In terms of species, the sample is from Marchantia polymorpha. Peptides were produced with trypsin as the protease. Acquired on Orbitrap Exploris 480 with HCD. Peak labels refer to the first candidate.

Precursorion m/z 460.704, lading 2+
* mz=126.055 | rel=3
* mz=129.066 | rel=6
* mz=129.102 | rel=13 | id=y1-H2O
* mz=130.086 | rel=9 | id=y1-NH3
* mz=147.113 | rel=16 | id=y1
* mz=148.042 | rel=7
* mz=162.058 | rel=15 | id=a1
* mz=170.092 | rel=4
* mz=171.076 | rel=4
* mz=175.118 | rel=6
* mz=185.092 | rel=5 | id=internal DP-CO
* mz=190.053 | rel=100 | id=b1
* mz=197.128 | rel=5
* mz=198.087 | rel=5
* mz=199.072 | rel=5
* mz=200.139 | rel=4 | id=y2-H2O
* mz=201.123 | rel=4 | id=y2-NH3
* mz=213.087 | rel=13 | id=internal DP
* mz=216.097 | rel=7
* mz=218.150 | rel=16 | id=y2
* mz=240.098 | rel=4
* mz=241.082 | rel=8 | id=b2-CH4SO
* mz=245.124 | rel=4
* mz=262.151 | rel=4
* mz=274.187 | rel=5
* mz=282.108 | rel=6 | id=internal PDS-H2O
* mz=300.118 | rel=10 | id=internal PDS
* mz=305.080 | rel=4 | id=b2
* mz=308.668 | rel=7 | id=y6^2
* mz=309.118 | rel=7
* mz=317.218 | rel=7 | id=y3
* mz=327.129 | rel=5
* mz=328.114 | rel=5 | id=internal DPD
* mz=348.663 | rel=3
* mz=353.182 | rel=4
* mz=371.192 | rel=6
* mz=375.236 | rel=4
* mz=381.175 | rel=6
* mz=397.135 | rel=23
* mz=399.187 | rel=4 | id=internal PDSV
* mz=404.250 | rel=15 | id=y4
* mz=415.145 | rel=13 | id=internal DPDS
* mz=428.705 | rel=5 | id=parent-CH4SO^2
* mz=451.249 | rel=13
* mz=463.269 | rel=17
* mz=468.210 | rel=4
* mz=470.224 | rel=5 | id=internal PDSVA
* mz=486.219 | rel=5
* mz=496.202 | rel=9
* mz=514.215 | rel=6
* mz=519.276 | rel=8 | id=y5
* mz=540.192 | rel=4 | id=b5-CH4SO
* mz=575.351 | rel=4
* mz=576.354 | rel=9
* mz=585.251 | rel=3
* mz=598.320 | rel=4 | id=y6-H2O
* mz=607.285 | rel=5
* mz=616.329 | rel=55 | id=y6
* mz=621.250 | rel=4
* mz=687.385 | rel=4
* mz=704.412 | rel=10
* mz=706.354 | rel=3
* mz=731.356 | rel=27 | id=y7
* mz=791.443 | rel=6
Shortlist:
1. (ac)-M(ox)DPDSVAK (99%)
Mods: acetylation on the N-terminus and oxidation on M1 | Monoisotopic mass: 919.3957 Da | Explained intensity: 62% | Cleavages seen: 7 of 7 | Observed mass: 919.393 Da | Residues the ladder does not order: none